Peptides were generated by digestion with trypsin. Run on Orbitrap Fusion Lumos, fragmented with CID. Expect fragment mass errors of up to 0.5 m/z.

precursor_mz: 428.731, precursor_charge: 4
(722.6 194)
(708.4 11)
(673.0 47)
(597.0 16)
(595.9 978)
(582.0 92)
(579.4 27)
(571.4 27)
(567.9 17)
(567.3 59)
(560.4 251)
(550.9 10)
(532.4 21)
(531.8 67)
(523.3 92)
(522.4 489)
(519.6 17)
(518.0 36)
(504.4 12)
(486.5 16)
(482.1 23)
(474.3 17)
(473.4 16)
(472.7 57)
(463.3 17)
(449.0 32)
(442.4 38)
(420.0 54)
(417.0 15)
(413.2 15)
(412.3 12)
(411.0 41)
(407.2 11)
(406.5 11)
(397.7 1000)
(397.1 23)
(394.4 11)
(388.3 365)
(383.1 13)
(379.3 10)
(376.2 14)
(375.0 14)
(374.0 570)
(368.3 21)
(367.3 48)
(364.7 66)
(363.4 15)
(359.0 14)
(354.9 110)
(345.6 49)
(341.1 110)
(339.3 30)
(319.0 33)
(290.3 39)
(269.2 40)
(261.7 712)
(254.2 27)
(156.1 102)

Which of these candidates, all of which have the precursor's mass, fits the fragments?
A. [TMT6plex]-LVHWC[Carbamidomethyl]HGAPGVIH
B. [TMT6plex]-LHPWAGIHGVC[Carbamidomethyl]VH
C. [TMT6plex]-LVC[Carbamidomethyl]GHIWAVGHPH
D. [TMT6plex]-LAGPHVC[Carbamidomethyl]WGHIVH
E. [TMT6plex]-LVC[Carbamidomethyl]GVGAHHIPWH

A; [TMT6plex]-LVHWC[Carbamidomethyl]HGAPGVIH. The counts of b and y ions that match are 24 for A, 9 for B, 3 for C, 9 for D and 7 for E.

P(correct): 0.99
Fragment ions:
397.7: b8+++
595.9: b8++
261.7: y5++
374.0: b7+++
522.4: y5
560.4: b7++
722.6: b11++
354.9: b6+++
156.1: y1
523.3: y5 M+1
531.8: b6++
567.3: y10++
673.0: b10++
269.2: y2
290.3: b3++
442.4: b2
579.4: b3